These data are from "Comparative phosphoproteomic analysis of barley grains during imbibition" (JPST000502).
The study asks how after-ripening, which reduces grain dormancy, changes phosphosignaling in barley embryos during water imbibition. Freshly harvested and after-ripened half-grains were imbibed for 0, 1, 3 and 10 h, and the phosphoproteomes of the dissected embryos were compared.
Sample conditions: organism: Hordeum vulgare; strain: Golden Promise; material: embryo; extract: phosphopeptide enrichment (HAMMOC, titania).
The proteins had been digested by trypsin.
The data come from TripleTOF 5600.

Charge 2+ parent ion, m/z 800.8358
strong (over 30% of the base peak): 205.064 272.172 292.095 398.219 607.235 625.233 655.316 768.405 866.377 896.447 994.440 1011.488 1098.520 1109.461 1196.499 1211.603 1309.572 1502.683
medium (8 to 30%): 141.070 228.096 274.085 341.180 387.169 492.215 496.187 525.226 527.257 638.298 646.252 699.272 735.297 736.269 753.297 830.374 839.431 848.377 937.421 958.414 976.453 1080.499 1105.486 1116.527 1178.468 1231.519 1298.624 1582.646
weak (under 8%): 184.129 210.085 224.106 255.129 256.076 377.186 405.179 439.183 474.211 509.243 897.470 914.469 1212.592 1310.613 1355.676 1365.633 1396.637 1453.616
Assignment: M[Oxidation]GSLSDGALQEGS[Phospho]PR
Confidence: very strong, 99%
Mods: oxidation on M1 and phosphorylation on S13; Elemental formula: C60H102N19O28PS; Mass error: -1.8 ppm; Intensity explained: 85%; Backbone bonds with an ion: 12 of 14; Observed mass: 1599.657 Da; Order not shown by the fragments: G12-S13, P14-R15
Peak assignments: {"272.172": "y2 +PR", "496.187": "y4 +GS[Phospho]", "625.233": "y5 +E", "753.297": "y6 +Q", "866.377": "y7 +L", "937.421": "y8 +A", "994.440": "y9 +G", "1109.461": "y10 +D", "1196.499": "y11 +S", "1309.572": "y12 +L", "1396.637": "y13 +S", "1453.616": "y14 +G", "205.064": "b2 +M[Oxidation]G", "292.095": "b3 +S", "405.179": "b4 +L", "492.215": "b5 +S", "607.235": "b6 +D", "735.297": "b8 +GA", "848.377": "b9 +L", "976.453": "b10 +Q", "1105.486": "b11 +E", "398.219": "y4-H3PO4", "527.257": "y5-H3PO4", "655.316": "y6-H3PO4", "736.269": "y6-NH3", "768.405": "y7-H3PO4", "839.431": "y8-H3PO4", "896.447": "y9-H3PO4", "1011.488": "y10-H3PO4", "1098.520": "y11-H3PO4", "1178.468": "y11-H2O", "1211.603": "y12-H3PO4", "1298.624": "y13-H3PO4", "1355.676": "y14-H3PO4", "228.096": "b3-CH4SO", "274.085": "b3-H2O", "341.180": "b4-CH4SO", "387.169": "b4-H2O", "474.211": "b5-H2O", "646.252": "b7-H2O", "830.374": "b9-H2O", "958.414": "b10-H2O", "1231.519": "b13-H3PO4", "377.186": "a4"}